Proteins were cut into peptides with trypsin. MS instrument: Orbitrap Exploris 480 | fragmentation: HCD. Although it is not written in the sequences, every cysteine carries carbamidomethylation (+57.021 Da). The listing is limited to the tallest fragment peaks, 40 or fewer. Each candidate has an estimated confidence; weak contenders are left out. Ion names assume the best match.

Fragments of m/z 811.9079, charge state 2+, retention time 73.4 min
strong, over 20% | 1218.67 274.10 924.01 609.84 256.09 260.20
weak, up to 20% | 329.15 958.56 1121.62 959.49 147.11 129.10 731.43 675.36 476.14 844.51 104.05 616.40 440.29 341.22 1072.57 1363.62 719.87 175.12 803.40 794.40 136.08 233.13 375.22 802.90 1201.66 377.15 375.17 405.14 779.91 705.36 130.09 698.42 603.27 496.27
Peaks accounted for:
m/z 147.11: y1 +K
m/z 260.20: y2 +L
m/z 375.22: y3 +D
m/z 616.40: y5 +LK
m/z 731.43: y6 +D
m/z 844.51: y7 +I
m/z 958.56: y8 +N
m/z 1121.62: y9 +Y
m/z 1218.67: y10 +P
m/z 609.84: y10^2+
m/z 675.36: y11^2+ +M
m/z 274.10: b3 +ASD
m/z 405.14: b4 +M
m/z 1363.62: b12
m/z 129.10: y1-H2O
m/z 130.09: y1-NH3
m/z 1201.66: y10-NH3
m/z 256.09: b3-H2O
m/z 377.15: a4
m/z 802.90: prec-H2O^2+
m/z 803.40: prec-NH3^2+
m/z 375.17: internal PYN
m/z 603.27: internal PYNID
m/z 104.05: immonium M
m/z 136.08: immonium Y
First choice: ASDMPYNIDLKDLK
Confidence in the match: almost certain
Could also be: none close
Molecular formula: C71H115N17O24S
Theoretical neutral mass: 1621.8022 Da
Precursor error: -0.6 ppm
Intensity explained: 71%
Source protein: DUF4836 family protein (DWX27_12480, A0AAQ0LM89)
Location: 227-240
Protein's organism: Bacteroides intestinalis
Neutral mass: 1621.801 Da
Order taken from the database: A1-D3, L10-K11